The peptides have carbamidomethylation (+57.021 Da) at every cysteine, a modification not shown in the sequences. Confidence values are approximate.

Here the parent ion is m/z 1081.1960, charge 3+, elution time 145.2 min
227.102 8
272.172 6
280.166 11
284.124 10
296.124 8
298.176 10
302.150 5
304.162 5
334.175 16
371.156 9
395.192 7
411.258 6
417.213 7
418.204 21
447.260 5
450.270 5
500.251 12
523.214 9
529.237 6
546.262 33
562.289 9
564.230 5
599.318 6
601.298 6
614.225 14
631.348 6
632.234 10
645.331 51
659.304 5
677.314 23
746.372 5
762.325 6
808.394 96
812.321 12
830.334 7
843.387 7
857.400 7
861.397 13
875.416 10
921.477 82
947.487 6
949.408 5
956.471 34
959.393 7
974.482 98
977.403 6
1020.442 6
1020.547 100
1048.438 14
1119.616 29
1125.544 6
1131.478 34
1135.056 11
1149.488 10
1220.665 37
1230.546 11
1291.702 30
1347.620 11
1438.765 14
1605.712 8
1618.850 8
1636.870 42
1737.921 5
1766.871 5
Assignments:
227.102,int. PE
280.166,int. PTV-18
284.124,int. PEG
298.176,int. PTV
304.162,y2
334.175,b3
371.156,int. PEGS
417.213,int. PTFA
418.204,y3
447.260,b4
529.237,y4-17
546.262,y4
562.289,b5
632.234,int. PEGSCT
645.331,y5
659.304,b6-18
677.314,b6
808.394,y6
857.400,b8-18
875.416,b8
921.477,y7
956.471,b9-18
974.482,b9
1020.547,y8
1119.616,y9
1125.544,y20-18(2+)
1220.665,y10
1291.702,y11
1438.765,y12
1605.712,b15
1618.850,y14-18
1636.870,y14
1737.921,y15
Peptide: LGYLDDPTVPEGSCTPTFATVVLYVQNER
How sure: very strong
Mods: only the fixed ones
Formula: C144H221N35O48S
Calculated monoisotopic mass: 3240.5649 Da
Mass error: +0.4 ppm
Matched intensity: 76%
Cleavages seen: 19 of 28
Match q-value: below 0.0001
Measured neutral mass: 3240.566 Da
Stretches of unproven order: L1-Y3, P7-T8, P10-C14, P16-T17, E28-R29

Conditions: The sample was prepared from Dicentrarchus labrax. Recorded for this sample: material: liver; time: 85 days of feeding. The proteins underwent trypsin digestion. Which instrument? Q Exactive.